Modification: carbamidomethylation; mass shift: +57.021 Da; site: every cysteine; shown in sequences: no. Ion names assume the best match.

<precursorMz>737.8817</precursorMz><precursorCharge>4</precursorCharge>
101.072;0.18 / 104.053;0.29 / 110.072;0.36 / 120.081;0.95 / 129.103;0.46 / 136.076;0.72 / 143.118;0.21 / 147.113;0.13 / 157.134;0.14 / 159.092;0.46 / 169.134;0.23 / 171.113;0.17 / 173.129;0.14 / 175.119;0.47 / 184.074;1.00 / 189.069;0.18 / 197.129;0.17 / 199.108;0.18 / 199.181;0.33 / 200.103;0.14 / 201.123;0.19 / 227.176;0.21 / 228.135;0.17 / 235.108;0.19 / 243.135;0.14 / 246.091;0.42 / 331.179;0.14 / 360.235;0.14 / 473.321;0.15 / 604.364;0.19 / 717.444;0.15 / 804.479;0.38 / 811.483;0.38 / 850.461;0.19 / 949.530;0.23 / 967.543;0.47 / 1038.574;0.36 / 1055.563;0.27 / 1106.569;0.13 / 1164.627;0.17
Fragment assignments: 175.119 is y1 | 360.235 is y3 | 473.321 is y4 | 604.364 is y5 | 717.444 is y6 | 804.479 is y7 | 967.543 is y8 | 1038.574 is y9 | 1164.627 is y24++ | 189.069 is b2 | 246.091 is b3 | 949.530 is y8-H2O | 143.118 is int GL-CO | 169.134 is int PV-CO | 171.113 is int GL | 173.129 is int IS-CO | 197.129 is int PV | 199.108 is int TP | 200.103 is int GAA | 201.123 is int IS | 228.135 is int GGL | 235.108 is int AY | 104.053 is imm. M | 110.072 is imm. H | 120.081 is imm. F | 136.076 is imm. Y
Hits:
- MGGLDFAGGTPVHISSGAAALAYSLMLGKR, probability 90%
Formula: C130H210N36O38S2
Mass error: -2.4 ppm
Explained intensity: 64%
Taxon: Neurospora crassa
Precursor neutral mass: 2947.498 Da
Residues the ladder does not order: M1-G2, L4-F6, A7-L21, G28-K29

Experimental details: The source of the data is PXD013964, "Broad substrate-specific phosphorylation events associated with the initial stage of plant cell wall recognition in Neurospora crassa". The sample under study is from Neurospora crassa. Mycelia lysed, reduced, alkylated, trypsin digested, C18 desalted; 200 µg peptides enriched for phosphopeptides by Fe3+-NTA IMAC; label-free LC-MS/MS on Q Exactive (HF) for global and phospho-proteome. Sample conditions: strain: FGSC 2489; genotype: wild type; medium: Vogel's salts, pre-grown on 2% sucrose; treatment: D-galacturonic acid + L-rhamnose; dose: 1 mM each; time: 2 minute. enzyme=trypsin.